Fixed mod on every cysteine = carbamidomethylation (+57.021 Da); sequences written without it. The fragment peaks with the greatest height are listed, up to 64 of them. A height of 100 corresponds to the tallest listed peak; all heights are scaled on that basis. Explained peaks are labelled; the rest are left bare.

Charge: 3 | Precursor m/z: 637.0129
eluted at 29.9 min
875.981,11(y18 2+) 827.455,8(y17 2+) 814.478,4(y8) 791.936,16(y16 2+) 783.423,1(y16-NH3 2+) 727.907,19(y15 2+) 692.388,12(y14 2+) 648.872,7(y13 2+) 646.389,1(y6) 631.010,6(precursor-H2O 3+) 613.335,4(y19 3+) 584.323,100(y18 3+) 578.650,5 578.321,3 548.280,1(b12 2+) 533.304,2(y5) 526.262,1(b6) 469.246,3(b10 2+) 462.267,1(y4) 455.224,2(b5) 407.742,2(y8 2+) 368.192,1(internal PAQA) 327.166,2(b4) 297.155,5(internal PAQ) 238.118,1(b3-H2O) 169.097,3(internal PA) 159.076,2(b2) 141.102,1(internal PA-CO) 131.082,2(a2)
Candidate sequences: {"ASPAQASPARASPALASLSR": "99%"}
Molecular formula: C80H137N27O27
Cleavages seen: 12 of 19
Observed mass: 1908.017 Da
Order not fixed by the main ion series: P8-R10, A11-S12, P13-A14, S17-R20

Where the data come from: Sample conditions: run type: standard. Fragmentation by HCD. The sample consists of synthetic peptides.